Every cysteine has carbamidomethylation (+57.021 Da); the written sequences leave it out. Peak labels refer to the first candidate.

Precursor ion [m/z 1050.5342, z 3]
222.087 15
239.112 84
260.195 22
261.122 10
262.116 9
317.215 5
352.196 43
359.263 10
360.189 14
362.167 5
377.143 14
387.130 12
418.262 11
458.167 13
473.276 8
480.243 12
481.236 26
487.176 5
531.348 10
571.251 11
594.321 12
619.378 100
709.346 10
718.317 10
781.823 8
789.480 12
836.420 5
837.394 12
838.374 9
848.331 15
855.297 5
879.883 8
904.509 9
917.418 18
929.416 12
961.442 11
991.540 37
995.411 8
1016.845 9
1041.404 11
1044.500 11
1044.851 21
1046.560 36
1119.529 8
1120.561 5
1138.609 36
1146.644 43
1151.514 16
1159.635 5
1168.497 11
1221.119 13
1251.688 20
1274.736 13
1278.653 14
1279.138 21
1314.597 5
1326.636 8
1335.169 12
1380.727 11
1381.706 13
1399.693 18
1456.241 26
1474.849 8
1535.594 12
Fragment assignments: 260.195 -> y2, 317.215 -> y3, 418.262 -> y4, 531.348 -> y5, 1146.644 -> y10, 1274.736 -> y11, 1474.849 -> y13, 991.540 -> y17²⁺, 1221.119 -> y21²⁺, 1335.169 -> y23²⁺, 1399.693 -> y24²⁺, 1456.241 -> y25²⁺, 1016.845 -> y26³⁺, 239.112 -> b2, 352.196 -> b3, 481.236 -> b4, 594.321 -> b5, 709.346 -> b6, 1168.497 -> b10, 781.823 -> b13²⁺, 879.883 -> b15-H2O²⁺, 929.416 -> b16-H2O²⁺, 1044.851 -> parent-NH3³⁺, 261.122 -> internal-PY
Leading candidate: THLELDNCANPHCITVKPYNQILTGIK
P(correct): 99%
Calculated mass: 3148.5798 Da
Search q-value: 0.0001
From protein: Xaa-Pro aminopeptidase 1 (TRIADDRAFT_64367, B3SBN7)
Position in protein: 277-303
Observed mass: 3148.581 Da
Residues the ladder does not order: N7-N10, P11-C13, T15-V16, P18-I22, I26-K27

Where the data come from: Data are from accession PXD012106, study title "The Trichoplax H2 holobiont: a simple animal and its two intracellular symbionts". Species of origin: Trichoplax sp. H2. Experimental condition: material: whole animals. Cleavage enzyme: trypsin. How were the spectra acquired? On Q Exactive, using HCD.